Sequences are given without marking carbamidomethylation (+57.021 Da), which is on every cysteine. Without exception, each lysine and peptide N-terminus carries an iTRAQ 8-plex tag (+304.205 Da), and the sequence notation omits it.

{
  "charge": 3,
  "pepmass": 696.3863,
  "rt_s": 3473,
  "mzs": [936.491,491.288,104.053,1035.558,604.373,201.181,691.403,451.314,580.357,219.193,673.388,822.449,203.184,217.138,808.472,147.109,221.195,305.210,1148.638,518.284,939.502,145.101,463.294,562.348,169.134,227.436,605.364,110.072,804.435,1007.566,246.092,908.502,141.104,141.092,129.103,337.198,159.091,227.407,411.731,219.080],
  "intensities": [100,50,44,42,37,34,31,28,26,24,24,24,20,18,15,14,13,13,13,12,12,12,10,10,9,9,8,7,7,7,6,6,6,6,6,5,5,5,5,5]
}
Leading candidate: WLSMNVLMLDEK (confidence 99%)
Modifications: only the fixed ones
Calculated mass: 2086.1416 Da
Intensity explained: 71%
Bond coverage: 10 of 11
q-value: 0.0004
From protein: Glycine amidinotransferase (GATM, A0A452EZU8)
Taxon: Capra hircus
Precursor neutral mass: 2086.137 Da
Order taken from the database: L9-D10
What each peak is: 104.053 is M immonium | 159.091 is W immonium | 219.080 is int. SM | 246.092 is int. MN | 305.210 is cleaved tag | 451.314 is y1 | 463.294 is a1 | 491.288 is b1 | 518.284 is y6-NH3(2+) | 562.348 is y2-H2O | 580.357 is y2 | 604.373 is b2 | 673.388 is b3-H2O | 691.403 is b3 | 804.435 is b4-H2O | 808.472 is y4 | 822.449 is b4 | 936.491 is b5 | 939.502 is y5 | 1007.566 is a6 | 1035.558 is b6 | 1148.638 is b7

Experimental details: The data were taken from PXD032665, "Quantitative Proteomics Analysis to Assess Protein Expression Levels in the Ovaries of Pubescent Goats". The sample comes from Capra hircus. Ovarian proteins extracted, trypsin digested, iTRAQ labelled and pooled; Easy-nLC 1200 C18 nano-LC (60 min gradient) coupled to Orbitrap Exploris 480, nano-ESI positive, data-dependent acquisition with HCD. Digestion protease: trypsin.